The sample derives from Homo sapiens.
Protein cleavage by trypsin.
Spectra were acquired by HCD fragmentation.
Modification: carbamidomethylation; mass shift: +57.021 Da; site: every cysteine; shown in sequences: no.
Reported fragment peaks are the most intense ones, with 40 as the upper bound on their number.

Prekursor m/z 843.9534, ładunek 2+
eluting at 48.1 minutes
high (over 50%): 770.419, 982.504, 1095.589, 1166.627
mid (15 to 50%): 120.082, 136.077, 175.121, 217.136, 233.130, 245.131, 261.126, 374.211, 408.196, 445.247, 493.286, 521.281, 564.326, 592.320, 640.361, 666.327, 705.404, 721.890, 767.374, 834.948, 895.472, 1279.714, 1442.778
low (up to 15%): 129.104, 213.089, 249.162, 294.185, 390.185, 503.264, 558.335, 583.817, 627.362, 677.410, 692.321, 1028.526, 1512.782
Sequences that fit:
1. FPYLALSKTYNVDR, confident, 99%
Mods: none
Monoisotopic mass: 1685.8777 Da
Precursor mass error: +8.6 ppm
Intensity explained: 95%
Protein: Intestinal-type alkaline phosphatase (ALPI, P09923)
Protein positions: 93-106
Taxon: Homo sapiens
Neutral mass: 1685.892 Da
Residues the ladder does not order: N11-D13
Peak annotations: 175.121 -> y_1+, 503.264 -> y_4+, 666.327 -> y_5+, 767.374 -> y_6+, 895.472 -> y_7+, 982.504 -> y_8+, 1095.589 -> y_9+, 1166.627 -> y_10+, 583.817 -> y_10++, 1279.714 -> y_11+, 640.361 -> y_11++, 1442.778 -> y_12+, 721.890 -> y_12++, 770.419 -> y_13++, 245.131 -> b_2+, 408.196 -> b_3+, 521.281 -> b_4+, 592.320 -> b_5+, 705.404 -> b_6+, 1512.782 -> b_13+, 390.185 -> b_3-H2O+, 217.136 -> a_2+, 493.286 -> a_4+, 564.326 -> a_5+, 677.410 -> a_6+, 834.948 -> prec-H2O++, 233.130 -> int PY-CO, 261.126 -> int PY, 374.211 -> int PYL, 445.247 -> int PYLA, 558.335 -> int PYLAL, 120.082 -> imm. F, 136.077 -> imm. Y